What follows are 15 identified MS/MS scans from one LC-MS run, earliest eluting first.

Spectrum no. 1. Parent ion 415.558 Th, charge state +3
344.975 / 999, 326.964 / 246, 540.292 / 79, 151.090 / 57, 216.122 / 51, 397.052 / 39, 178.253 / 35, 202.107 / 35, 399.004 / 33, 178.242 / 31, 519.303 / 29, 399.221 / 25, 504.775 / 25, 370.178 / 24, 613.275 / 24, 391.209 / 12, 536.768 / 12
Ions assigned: 391.209: b3; 519.303: b4; 540.292: b8++; 613.275: y4
Leading candidate: RSFKLFYHF 0.90
Bond coverage: 4 of 8

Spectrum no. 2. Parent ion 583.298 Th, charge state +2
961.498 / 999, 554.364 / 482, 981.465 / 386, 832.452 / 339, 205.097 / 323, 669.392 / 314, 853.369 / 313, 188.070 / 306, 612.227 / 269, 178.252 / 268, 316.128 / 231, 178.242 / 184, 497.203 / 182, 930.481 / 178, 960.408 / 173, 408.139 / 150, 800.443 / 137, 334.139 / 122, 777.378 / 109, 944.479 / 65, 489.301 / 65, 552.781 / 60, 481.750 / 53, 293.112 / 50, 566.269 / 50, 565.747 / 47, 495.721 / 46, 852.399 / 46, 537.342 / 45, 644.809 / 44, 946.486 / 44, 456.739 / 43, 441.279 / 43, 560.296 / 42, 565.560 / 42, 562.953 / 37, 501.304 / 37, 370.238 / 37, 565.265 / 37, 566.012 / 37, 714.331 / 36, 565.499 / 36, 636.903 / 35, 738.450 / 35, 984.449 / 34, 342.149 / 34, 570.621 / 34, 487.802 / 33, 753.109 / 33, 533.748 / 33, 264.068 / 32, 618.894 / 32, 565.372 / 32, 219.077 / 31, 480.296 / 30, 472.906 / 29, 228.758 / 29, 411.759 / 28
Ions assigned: 205.097: y1; 293.112: int YE; 316.128: y2-H2O; 334.139: y2; 408.139: int DYE; 441.279: b4; 497.203: y3; 537.342: b5-NH3; 554.364: b5; 612.227: y4; 669.392: b6; 832.452: b7; 853.369: y6; 944.479: b8-NH3; 961.498: b8; 981.465: y7
Leading candidate: AIKQLDYEW 0.99
Bond coverage: 7 of 8

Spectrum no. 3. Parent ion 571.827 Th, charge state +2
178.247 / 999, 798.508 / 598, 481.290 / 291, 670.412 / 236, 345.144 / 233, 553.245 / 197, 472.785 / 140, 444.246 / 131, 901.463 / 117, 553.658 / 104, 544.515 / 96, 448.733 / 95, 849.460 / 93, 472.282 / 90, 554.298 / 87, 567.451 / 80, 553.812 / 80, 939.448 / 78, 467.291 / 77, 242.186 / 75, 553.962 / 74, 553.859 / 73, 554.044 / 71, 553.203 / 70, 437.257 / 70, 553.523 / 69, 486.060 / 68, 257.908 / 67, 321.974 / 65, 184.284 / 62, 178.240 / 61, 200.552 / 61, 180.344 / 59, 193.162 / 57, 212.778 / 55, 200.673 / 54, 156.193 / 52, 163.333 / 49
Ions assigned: 242.186: b2; 345.144: y2; 444.246: b4; 472.282: b8-H2O++; 481.290: b8++; 670.412: b6; 798.508: b7; 901.463: y7
Leading candidate: KLSDLLKYY 0.99
Bond coverage: 5 of 8

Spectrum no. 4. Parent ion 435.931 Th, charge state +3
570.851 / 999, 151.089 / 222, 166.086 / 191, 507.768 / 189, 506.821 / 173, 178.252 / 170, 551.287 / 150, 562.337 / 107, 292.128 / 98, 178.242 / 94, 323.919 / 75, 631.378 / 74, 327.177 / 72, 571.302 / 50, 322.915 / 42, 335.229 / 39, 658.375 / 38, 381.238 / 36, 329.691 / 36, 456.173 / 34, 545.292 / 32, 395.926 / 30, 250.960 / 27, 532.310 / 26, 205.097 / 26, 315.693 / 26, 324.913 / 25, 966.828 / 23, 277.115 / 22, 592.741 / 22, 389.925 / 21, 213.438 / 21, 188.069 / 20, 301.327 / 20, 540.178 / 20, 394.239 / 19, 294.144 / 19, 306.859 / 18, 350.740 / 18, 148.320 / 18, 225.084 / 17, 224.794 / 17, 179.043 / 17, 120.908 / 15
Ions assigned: 166.086: y1; 277.115: y2-NH3; 294.144: y2; 329.691: b6++; 506.821: b9++; 545.292: b5; 562.337: b10-NH3++; 570.851: b10++; 631.378: y5-NH3; 658.375: b6
Leading candidate: KTLSDIKLLQF 0.90
Bond coverage: 4 of 10

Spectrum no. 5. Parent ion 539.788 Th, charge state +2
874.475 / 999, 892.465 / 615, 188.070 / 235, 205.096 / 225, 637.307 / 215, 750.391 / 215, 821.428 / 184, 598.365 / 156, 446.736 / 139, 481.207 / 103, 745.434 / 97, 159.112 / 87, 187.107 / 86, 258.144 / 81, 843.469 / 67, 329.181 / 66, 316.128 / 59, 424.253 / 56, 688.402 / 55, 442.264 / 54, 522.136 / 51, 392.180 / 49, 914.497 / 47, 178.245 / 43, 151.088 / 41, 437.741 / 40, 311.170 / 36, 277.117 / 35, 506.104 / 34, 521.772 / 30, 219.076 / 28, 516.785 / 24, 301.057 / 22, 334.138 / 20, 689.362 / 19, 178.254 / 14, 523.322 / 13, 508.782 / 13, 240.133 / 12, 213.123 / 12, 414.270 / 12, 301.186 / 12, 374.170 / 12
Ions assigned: 159.112: a2; 187.107: b2; 205.096: y1; 240.133: b3-H2O; 258.144: b3; 277.117: int FE; 301.186: a4; 311.170: b4-H2O; 316.128: y2-H2O; 329.181: b4; 334.138: y2; 414.270: a5; 424.253: b5-H2O; 437.741: b8++; 442.264: b5; 446.736: y7++; 481.207: y3; 598.365: b6; 637.307: y4; 745.434: b7; 750.391: y5; 821.428: y6; 874.475: b8; 892.465: y7
Leading candidate: SVAALRFEW 0.99
Bond coverage: 7 of 8

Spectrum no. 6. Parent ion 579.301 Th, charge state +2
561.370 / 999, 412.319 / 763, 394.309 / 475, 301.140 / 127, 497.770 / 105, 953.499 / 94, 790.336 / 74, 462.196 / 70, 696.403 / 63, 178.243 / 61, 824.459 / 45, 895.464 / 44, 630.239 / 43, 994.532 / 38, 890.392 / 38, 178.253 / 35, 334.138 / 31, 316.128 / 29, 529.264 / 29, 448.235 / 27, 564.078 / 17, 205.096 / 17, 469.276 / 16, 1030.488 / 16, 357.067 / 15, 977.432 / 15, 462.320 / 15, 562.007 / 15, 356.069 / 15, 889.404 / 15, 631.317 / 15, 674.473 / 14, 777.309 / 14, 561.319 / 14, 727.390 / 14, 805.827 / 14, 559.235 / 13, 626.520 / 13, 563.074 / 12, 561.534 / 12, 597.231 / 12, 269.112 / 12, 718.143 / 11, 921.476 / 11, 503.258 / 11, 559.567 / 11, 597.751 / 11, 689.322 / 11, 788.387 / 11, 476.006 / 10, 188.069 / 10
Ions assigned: 205.096: y1; 316.128: y2-H2O; 334.138: y2; 462.196: y3; 469.276: b4; 689.322: y5; 696.403: b6; 788.387: y6; 824.459: b7; 953.499: b8
Leading candidate: QIQVNIQEW 0.90
Bond coverage: 5 of 8

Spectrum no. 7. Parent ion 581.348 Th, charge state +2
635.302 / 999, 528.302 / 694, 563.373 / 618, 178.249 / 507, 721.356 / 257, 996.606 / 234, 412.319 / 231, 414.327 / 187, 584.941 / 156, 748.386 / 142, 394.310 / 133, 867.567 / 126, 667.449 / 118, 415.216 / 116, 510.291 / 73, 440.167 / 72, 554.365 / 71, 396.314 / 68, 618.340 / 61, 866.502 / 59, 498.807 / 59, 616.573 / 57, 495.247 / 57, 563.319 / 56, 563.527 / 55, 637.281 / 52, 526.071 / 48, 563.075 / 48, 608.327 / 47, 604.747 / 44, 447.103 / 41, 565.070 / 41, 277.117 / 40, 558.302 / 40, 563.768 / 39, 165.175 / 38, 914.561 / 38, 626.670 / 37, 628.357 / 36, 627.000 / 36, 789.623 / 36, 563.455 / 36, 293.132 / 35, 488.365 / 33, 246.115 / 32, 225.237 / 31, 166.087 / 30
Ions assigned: 166.087: y1; 277.117: y2-H2O; 495.247: y4; 498.807: b9++; 554.365: b5; 608.327: y5; 667.449: b6; 867.567: b8; 996.606: b9
Leading candidate: KVLNVISLEF 0.90
Bond coverage: 4 of 9

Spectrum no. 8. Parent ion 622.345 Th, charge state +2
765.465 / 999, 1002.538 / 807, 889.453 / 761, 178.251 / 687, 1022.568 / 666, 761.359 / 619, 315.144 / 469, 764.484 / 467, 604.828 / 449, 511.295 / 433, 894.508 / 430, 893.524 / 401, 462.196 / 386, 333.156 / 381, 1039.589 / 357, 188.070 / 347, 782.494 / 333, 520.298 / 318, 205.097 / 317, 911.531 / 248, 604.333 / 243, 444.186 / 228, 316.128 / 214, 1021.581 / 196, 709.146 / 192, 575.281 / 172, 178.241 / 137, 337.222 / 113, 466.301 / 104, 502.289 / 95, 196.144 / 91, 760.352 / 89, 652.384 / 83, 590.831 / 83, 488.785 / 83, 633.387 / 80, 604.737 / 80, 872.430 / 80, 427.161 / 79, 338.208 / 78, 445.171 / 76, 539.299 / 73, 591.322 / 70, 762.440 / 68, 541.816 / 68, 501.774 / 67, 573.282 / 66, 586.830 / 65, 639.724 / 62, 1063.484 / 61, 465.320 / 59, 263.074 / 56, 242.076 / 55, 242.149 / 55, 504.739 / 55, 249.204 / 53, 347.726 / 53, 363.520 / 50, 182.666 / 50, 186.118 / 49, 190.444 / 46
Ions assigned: 205.097: y1; 242.149: b2; 315.144: y2-H2O; 316.128: y2-NH3; 333.156: y2; 337.222: b3-H2O; 338.208: b3-NH3; 444.186: y3-H2O; 445.171: y3-NH3; 462.196: y3; 465.320: b4-H2O; 466.301: b4-NH3; 501.774: y7++; 511.295: b8-H2O++; 520.298: b8++; 575.281: y4; 652.384: b5-NH3; 761.359: y5; 764.484: b6-H2O; 765.465: b6-NH3; 782.494: b6; 872.430: y6-NH3; 889.453: y6; 893.524: b7-H2O; 894.508: b7-NH3; 911.531: b7; 1002.538: y7; 1021.581: b8-H2O; 1022.568: b8-NH3; 1039.589: b8
Leading candidate: QILKWIEQW 0.99
Bond coverage: 7 of 8

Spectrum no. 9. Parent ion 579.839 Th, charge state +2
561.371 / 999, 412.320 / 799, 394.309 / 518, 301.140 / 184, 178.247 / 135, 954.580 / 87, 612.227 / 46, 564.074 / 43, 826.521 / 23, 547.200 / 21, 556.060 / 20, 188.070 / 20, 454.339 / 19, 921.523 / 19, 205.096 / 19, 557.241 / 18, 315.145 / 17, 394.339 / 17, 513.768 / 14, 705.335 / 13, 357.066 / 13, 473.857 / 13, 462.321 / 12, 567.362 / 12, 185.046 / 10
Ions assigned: 205.096: y1; 315.145: y2-H2O; 454.339: b4; 705.335: y5; 826.521: b7; 954.580: b8
Leading candidate: KVLLQMLQW 0.90
Bond coverage: 3 of 8

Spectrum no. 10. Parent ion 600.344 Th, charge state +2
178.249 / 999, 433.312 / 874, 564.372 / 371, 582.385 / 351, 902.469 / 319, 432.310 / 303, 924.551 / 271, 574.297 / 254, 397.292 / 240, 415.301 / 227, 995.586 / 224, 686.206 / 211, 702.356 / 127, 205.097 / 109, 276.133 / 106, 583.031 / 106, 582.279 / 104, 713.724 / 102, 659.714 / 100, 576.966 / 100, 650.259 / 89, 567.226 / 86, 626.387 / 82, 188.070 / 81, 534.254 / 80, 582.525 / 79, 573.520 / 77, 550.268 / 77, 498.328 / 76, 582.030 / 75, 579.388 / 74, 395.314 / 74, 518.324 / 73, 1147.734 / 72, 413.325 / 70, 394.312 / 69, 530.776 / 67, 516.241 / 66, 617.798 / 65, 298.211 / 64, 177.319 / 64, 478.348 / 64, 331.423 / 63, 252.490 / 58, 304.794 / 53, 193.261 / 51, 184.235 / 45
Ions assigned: 205.097: y1; 276.133: y2; 298.211: b3; 498.328: b5; 574.297: y6; 626.387: b6; 702.356: y7; 902.469: y9; 924.551: b10; 995.586: b11
Leading candidate: ALLSIQGGALAW 0.90
Bond coverage: 5 of 11

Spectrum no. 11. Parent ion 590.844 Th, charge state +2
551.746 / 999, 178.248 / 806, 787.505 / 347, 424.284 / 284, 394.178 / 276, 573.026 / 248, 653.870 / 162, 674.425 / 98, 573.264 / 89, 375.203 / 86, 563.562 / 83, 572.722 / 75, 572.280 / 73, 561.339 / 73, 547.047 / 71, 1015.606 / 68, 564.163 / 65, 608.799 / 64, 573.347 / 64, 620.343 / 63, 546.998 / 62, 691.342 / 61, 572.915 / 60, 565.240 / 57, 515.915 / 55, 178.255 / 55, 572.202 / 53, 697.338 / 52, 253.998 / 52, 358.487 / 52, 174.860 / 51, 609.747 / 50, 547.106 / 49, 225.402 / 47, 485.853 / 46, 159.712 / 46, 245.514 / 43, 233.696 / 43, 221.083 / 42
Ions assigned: 394.178: y3; 561.339: b5; 620.343: y5; 674.425: b6; 787.505: b7; 1015.606: b9
Leading candidate: KTIAFLLPMF 0.90
Bond coverage: 4 of 9

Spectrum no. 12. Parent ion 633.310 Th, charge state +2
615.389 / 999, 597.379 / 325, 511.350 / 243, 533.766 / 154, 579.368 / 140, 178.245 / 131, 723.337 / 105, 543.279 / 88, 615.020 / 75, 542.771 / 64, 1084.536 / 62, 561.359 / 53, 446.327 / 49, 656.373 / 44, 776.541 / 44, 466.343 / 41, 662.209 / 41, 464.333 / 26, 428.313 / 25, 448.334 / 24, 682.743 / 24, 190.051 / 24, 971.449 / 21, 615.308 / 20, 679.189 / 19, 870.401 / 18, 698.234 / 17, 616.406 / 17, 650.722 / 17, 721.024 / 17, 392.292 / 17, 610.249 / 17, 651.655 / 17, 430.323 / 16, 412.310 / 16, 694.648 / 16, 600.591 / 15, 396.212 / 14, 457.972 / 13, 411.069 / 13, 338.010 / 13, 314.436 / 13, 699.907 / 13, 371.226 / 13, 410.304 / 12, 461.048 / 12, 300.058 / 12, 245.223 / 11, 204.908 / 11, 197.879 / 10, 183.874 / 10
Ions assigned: 396.212: y3; 543.279: y4; 610.249: b5; 723.337: b6; 870.401: b7; 971.449: b8; 1084.536: b9
Leading candidate: FM[Oxidation]DTVIFTLY 0.90
Bond coverage: 5 of 9

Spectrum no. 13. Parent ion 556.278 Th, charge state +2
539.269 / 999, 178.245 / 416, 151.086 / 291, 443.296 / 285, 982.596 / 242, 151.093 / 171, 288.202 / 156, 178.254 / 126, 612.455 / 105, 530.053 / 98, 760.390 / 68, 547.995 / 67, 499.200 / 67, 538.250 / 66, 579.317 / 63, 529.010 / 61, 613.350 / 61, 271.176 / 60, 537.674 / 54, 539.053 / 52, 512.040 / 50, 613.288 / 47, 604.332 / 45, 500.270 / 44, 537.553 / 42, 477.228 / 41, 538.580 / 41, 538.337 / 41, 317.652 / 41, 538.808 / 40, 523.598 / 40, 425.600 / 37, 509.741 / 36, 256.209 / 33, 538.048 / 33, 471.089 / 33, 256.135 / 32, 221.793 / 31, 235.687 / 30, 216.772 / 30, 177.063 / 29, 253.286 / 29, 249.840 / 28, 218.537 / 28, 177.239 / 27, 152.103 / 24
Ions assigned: 499.200: y3; 500.270: b5; 613.350: b6; 760.390: b7
Leading candidate: VATEVLM[Oxidation]WF 0.90
Bond coverage: 3 of 8

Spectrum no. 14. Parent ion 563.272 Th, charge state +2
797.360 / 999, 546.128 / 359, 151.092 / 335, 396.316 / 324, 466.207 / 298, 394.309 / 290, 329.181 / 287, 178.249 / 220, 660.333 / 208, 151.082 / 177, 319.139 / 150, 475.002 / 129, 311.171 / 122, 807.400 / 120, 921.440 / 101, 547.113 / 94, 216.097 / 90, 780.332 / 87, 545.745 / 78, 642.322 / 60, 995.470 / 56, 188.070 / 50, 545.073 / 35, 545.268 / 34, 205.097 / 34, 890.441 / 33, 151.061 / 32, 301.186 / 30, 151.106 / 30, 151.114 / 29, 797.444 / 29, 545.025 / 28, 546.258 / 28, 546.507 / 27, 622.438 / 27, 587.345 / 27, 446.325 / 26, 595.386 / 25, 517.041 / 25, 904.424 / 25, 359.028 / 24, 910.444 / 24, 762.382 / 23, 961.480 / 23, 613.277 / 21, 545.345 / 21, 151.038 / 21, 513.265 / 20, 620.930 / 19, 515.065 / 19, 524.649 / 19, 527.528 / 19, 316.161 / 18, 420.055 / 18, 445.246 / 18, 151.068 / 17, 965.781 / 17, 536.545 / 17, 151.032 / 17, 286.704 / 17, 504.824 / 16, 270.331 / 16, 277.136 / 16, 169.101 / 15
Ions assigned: 205.097: y1; 216.097: b2; 301.186: a3; 311.171: b3-H2O; 319.139: y2; 329.181: b3; 445.246: int IPSF; 466.207: y3; 513.265: b5; 613.277: y4; 642.322: b6-H2O; 660.333: b6; 780.332: y6-NH3; 797.360: y6; 807.400: b7; 904.424: b8-NH3; 910.444: y7; 921.440: b8
Leading candidate: NTIPSFFNW 0.99
Bond coverage: 6 of 8

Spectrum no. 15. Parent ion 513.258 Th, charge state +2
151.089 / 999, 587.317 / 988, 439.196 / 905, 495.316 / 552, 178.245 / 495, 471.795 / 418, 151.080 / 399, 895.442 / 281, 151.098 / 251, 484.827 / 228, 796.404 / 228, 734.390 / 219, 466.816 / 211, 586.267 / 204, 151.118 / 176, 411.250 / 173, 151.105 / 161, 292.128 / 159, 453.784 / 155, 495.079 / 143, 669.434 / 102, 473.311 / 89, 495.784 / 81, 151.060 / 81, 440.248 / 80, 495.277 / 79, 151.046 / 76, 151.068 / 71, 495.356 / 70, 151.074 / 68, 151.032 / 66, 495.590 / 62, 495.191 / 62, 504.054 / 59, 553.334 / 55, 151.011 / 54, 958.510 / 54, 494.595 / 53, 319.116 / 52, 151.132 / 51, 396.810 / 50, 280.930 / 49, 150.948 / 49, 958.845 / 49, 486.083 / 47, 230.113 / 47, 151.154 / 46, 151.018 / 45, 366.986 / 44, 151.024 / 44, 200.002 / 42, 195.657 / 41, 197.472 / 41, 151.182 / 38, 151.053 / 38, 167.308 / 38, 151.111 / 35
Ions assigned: 230.113: b3; 292.128: y2; 439.196: y3; 440.248: b5; 586.267: y4; 587.317: b6; 734.390: b7; 796.404: y6
Leading candidate: SAAPLFFSW 0.99
Bond coverage: 4 of 8

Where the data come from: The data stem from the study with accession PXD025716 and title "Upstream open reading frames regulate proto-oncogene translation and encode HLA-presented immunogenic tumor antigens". Sample from Homo sapiens. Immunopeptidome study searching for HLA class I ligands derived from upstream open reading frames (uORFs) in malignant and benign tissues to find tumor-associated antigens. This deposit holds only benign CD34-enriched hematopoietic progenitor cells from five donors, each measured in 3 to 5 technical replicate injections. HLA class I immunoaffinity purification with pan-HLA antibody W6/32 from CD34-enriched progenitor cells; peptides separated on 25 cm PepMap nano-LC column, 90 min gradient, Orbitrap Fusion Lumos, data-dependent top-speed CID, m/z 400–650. Experimental condition: material: CD34-enriched hematopoietic progenitor cells from mobilized blood; clinical group: benign (no hematological malignancy); extract: HLA class I peptides (W6/32 immunoaffinity); method: nano-LC-MS/MS, Orbitrap Fusion Lumos, CID, positive. Protease: none. Fragment ions were generated by CID.